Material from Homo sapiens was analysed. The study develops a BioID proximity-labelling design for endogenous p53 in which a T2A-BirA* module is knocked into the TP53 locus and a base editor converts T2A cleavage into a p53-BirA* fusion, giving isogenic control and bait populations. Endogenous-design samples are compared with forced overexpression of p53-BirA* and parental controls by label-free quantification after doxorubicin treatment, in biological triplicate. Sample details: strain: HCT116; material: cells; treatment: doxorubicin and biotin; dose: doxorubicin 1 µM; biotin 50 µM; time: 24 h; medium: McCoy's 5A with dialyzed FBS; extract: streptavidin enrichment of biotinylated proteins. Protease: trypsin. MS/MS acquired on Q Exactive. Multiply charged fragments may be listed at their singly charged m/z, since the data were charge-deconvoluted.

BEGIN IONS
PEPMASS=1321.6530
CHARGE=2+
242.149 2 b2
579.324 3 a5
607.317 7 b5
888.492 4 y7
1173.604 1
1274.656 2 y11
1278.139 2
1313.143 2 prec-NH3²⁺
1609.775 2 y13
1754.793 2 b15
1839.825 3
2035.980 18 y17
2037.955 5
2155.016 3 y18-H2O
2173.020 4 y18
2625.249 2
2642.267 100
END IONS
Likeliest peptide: LQVEHPVTEC[+119.0041]ITGLDLVQEMIR
Assignment confidence: 0.40